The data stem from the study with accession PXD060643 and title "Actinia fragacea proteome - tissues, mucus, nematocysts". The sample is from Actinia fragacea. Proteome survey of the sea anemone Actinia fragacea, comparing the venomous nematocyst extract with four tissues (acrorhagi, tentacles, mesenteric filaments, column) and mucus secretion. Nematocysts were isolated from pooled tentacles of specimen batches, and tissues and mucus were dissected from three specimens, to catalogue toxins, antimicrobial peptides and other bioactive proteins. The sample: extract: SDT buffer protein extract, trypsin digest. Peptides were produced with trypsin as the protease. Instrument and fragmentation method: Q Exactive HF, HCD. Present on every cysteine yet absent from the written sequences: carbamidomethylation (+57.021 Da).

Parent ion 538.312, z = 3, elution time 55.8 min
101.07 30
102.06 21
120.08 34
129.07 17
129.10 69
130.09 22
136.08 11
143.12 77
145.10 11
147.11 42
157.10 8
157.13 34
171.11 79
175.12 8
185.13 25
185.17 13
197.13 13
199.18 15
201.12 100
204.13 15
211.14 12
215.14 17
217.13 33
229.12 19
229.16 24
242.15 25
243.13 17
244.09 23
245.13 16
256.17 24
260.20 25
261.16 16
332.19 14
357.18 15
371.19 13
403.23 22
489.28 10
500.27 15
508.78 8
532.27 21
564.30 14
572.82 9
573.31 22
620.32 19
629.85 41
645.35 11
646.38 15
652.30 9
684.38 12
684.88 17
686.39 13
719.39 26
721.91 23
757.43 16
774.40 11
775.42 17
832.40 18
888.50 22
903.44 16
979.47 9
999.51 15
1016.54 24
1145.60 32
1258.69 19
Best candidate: VAAIIEQLEKEEIK
Conf.: 99%
Other candidates: none close
Chemical formula: C72H125N17O24 | Monoisotopic mass: 1611.9083 Da | Intensity explained: 47% | Protein match: Uncharacterized protein LOC116293368 (LOC116293368, A0A6P8HNP7) | Residues: 396-409 | Observed mass: 1611.914 Da | Residues the ladder does not order: K10-E12
Ions assigned: 147.11: y1, 260.20: y2, 646.38: y5, 775.42: y6, 888.50: y7, 508.78: y8++, 1145.60: y9, 573.31: y9++, 1258.69: y10, 629.85: y10++, 686.39: y11++, 721.91: y12++, 757.43: y13++, 171.11: b2, 242.15: b3, 129.10: y1-H2O, 130.09: y1-NH3, 500.27: y4-H2O, 564.30: y9-H2O++, 143.12: a2, 256.17: int AAI, 371.19: int IEQ, 101.07: immonium Q, 102.06: immonium E
Looks chimeric with: DLQLKIEELEAAGGK, charge 3, m/z 538.63; its peaks: 204.13: y2, 229.12: b2, 261.16: y3, 332.19: y4, 357.18: b3, 403.23: y5, 532.27: y6, 645.35: y7, 774.40: y8, 903.44: y9